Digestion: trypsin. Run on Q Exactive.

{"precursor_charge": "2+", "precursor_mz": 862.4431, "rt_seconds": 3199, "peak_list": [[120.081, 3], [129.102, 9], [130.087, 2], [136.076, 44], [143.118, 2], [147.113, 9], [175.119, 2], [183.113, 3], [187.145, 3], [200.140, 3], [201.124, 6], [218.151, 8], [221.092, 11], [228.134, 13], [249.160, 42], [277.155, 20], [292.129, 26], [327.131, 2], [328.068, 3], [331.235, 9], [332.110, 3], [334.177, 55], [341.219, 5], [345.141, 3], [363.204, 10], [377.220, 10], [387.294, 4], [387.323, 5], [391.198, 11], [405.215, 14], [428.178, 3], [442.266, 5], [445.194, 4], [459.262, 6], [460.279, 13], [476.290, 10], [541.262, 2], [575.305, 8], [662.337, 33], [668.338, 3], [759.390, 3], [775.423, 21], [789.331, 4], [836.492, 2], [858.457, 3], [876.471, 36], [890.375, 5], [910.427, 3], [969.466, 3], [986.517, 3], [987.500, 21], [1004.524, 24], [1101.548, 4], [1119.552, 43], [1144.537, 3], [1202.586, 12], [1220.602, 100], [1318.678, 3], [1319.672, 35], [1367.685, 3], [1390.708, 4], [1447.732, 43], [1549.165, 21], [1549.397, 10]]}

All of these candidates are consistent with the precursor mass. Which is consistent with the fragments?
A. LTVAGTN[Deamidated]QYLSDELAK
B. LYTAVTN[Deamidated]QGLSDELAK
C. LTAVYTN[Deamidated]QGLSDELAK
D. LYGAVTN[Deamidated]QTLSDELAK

D; LYGAVTN[Deamidated]QTLSDELAK.

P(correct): 99%
Matched peaks:
ion	m/z
y1-18	129.102
y1-17	130.087
immonium Y	136.076
y1	147.113
y2-18	200.140
y2-17	201.124
y2	218.151
internal YG	221.092
internal GAV	228.134
a2	249.160
b2	277.155
internal YGA	292.129
internal TN[Deamidated]Q-18	327.131
y3	331.235
internal SDE	332.110
b3	334.177
internal TN[Deamidated]Q	345.141
a4	377.220
internal YGAV	391.198
b4	405.215
y4-18	442.266
internal LSDE	445.194
y4	460.279
y5	575.305
y6	662.337
y7	775.423
y8-18	858.457
y8	876.471
y9-18	986.517
y9-17	987.500
y9	1004.524
y10-18	1101.548
y10	1119.552
y11-18	1202.586
y11	1220.602
y12	1319.672
y13	1390.708
y14	1447.732